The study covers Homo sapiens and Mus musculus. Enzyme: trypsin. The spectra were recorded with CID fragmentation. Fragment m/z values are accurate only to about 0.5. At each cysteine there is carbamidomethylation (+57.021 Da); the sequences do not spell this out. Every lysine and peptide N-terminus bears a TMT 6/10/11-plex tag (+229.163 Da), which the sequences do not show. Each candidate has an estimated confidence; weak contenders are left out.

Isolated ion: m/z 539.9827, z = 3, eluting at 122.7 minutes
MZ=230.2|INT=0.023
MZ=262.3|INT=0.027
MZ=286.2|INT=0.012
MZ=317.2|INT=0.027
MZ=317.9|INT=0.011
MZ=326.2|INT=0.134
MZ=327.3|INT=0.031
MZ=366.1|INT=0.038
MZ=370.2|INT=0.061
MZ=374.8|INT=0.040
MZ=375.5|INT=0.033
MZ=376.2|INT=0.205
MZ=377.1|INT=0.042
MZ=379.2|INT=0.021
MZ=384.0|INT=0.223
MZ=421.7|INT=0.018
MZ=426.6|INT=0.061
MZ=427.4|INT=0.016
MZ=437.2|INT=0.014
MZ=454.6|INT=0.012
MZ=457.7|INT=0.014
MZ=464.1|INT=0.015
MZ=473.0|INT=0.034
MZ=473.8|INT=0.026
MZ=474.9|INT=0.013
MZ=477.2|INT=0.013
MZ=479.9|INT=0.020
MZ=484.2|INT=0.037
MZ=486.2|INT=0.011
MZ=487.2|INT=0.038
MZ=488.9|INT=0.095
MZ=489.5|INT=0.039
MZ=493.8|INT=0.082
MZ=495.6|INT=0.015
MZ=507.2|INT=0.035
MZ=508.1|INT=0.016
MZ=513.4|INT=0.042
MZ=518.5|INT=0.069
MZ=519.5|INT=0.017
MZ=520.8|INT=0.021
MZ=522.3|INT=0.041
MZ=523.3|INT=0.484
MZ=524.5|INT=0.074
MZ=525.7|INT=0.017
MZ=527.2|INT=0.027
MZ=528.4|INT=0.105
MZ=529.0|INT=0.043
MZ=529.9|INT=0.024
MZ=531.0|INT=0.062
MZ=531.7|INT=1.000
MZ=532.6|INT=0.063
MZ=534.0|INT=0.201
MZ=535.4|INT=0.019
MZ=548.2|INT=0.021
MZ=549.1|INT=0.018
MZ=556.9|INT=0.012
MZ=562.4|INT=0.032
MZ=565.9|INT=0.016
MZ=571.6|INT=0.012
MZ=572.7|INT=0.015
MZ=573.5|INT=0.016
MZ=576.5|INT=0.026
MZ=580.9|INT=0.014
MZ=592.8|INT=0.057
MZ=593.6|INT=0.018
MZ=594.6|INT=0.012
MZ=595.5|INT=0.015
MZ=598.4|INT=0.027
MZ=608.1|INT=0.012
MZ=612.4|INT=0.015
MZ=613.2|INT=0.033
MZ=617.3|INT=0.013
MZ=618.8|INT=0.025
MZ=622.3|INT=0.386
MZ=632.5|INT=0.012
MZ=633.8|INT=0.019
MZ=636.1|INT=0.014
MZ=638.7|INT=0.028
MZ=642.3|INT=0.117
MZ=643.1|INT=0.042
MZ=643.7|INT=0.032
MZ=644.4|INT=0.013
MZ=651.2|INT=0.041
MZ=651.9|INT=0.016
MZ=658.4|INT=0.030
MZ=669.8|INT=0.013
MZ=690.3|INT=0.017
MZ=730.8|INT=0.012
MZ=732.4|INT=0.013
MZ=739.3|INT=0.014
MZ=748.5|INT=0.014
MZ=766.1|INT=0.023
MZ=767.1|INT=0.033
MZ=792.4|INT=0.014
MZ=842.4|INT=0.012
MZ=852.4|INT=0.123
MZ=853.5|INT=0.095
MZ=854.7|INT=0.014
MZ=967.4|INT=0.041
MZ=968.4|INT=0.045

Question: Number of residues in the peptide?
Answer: Length: 10 residues.

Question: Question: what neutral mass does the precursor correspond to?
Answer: 1616.926 Da = 3 × (m/z − 1.00728).

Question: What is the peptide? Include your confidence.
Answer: ILADPLDQM(ox)K
Probability: 0.98

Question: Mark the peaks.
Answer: 326.2 (y3(2+)) | 376.2 (y1) | 377.1 (y1 iso1) | 384.0 (y4(2+)) | 488.9 (y6(2+)) | 523.3 (y2) | 527.2 (b3) | 534.0 (precursor-18(3+)) | 622.3 (b9(2+)) | 642.3 (b4) | 651.2 (y3) | 852.4 (b6) | 967.4 (b7)

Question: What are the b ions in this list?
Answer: b3, b4, b6, b7 and b9.

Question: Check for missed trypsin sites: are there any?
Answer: None were missed.